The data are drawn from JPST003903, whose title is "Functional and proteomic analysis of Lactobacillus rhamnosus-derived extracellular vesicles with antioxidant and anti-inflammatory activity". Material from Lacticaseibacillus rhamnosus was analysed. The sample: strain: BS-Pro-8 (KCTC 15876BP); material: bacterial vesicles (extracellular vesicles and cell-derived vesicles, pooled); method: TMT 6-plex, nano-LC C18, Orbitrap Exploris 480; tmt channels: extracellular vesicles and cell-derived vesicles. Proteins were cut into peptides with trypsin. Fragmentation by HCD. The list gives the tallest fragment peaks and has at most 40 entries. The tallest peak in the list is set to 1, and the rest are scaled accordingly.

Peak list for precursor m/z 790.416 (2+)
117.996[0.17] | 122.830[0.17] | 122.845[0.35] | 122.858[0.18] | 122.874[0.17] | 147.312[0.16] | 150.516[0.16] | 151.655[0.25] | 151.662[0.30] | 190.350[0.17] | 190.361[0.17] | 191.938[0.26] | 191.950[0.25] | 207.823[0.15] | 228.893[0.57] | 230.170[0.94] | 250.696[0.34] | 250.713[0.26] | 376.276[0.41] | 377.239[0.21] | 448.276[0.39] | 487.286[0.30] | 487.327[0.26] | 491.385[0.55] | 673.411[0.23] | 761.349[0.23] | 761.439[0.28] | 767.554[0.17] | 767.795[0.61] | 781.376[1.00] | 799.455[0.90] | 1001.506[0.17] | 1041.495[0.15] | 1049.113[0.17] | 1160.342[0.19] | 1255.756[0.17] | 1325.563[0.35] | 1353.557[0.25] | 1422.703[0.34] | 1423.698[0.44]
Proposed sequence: (tmt)-FAMSDPYYK(tmt)
Confidence: 99%
Theoretical neutral mass: 1578.8158 Da
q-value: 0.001
Precursor neutral mass: 1578.817 Da
Order taken from the database: S4-D5, P6-Y7
Peaks accounted for: 230.170 tag ion | 376.276 y1 | 377.239 b1 | 448.276 b2 | 781.376 b5 | 799.455 y4 | 1001.506 y6 | 1041.495 b7